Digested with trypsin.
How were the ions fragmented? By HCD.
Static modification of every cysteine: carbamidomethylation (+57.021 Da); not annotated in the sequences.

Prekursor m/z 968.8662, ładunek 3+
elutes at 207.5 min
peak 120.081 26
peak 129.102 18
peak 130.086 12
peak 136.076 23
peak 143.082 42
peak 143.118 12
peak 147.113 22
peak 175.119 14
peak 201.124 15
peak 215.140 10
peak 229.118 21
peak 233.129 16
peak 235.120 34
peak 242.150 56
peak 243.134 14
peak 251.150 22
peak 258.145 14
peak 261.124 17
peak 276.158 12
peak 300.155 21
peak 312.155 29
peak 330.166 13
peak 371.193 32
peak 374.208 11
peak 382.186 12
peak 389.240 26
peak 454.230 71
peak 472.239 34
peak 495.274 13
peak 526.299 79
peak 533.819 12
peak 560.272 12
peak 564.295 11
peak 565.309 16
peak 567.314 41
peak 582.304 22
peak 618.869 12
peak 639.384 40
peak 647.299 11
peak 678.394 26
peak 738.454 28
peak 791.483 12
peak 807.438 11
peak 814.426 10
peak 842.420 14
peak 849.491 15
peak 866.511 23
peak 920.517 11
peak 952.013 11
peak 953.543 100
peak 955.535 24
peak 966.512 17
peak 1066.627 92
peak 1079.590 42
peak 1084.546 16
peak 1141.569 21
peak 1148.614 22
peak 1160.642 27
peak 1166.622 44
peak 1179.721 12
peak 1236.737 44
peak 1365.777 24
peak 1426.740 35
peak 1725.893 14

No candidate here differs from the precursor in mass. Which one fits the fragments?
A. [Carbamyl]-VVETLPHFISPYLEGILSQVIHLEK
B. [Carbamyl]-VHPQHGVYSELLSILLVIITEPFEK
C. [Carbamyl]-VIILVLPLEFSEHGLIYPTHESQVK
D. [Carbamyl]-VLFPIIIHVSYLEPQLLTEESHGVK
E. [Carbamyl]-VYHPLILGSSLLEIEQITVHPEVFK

Option A, [Carbamyl]-VVETLPHFISPYLEGILSQVIHLEK. Matched b and y fragment ions: 24 for A, 3 for B, 2 for C, 3 for D and 2 for E.

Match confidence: confident, 99%
Ions assigned: 120.08 [F immonium], 129.10 [y1-H2O], 130.09 [y1-NH3], 136.08 [Y immonium], 143.08 [b1], 147.11 [y1], 201.12 [IS internal], 215.14 [TL internal], 229.12 [VE internal], 233.13 [PY-CO internal], 235.12 [PH internal], 242.15 [b2], 243.13 [LE internal], 251.15 [IH internal], 258.15 [y2-H2O], 261.12 [PY internal], 276.16 [y2], 300.16 [LEG internal], 312.16 [VET-H2O internal], 330.17 [VET internal], 371.19 [b3], 374.21 [PYL internal], 382.19 [PHF internal], 389.24 [y3], 454.23 [b4-H2O], 472.24 [b4], 495.27 [LPHF internal], 526.30 [y4], 533.82 [y9 2+], 560.27 [PYLEG internal], 567.31 [b5-H2O], 582.30 [PHFIS internal], 618.87 [y11 2+], 639.38 [y5], 738.45 [y6], 849.49 [y7-NH3], 866.51 [y7], 953.54 [y8], 966.51 [b8], 1066.63 [y9], 1079.59 [b9], 1148.61 [b10-H2O], 1160.64 [y20 2+], 1166.62 [b10], 1179.72 [y10], 1236.74 [y11], 1365.78 [y12], 1426.74 [b12], 1725.89 [b15]